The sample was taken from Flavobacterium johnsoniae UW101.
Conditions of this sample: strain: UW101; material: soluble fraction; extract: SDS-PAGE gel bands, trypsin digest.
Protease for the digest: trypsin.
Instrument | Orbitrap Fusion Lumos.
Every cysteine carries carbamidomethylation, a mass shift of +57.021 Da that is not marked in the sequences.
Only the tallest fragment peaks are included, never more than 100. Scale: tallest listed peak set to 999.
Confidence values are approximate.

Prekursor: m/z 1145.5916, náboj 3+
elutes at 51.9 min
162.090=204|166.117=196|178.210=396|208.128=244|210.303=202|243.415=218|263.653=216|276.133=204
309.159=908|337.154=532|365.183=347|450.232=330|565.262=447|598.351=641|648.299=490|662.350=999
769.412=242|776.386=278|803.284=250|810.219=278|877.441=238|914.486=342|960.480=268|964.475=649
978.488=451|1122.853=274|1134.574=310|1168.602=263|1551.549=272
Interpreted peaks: 365.183 = y3, 662.350 = y6, 776.386 = y7, 877.441 = y8, 978.488 = y9, 1134.574 = y11, 337.154 = b2, 450.232 = b3, 565.262 = b4, 964.475 = b8, 598.351 = y6-CH4SO, 914.486 = y9-CH4SO, 960.480 = y9-H2O, 648.299 = b5-H2O, 162.090 = a1, 309.159 = a2
First choice: (+42.01)-FFIDTANLAQIKEAQALGVLDGVTTNPSLM(+15.99)AK (about even, 40%)
Observed mass: 3433.753 Da